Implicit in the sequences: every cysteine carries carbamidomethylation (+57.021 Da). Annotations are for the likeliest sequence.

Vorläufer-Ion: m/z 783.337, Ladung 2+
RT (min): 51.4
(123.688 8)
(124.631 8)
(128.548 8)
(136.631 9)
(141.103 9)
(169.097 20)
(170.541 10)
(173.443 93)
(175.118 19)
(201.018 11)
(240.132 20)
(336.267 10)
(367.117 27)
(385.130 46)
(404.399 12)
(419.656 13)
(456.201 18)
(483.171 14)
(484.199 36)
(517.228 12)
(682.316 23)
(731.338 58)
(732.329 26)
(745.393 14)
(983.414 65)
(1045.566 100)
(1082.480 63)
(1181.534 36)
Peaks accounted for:
  175.118 y1 +R
  682.316 y6
  983.414 y9 +GED
  1082.480 y10 +V
  1181.534 y11 +V
  385.130 b3 +CSH
  484.199 b4 +V
  367.117 b3-18
  456.201 a4
Top hit: CSHVVGEDSFASDR
Confidence: fairly high, 90%
Modifications: only the fixed ones
Molecular formula: C63H96N20O25S
Explained intensity: 42%
Protein: Wings apart-like protein homolog (Wapl, Q65Z40)
Residues: 119-132
Taxon: Mus musculus
Neutral mass: 1564.659 Da

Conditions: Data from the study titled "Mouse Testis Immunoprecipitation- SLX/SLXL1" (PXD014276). organism=Mus musculus. Immunoprecipitation of SLX/SLXL1 from mouse testis lysate followed by mass spectrometry. Testes from wild type, Slx knockout, Slxl1 knockout and double knockout males were compared to identify interacting proteins. Conditions of this sample: material: testis lysate; treatment: SLX/SLXL1 antibody immunoprecipitation. Digestion was done with trypsin. Fragmentation by HCD.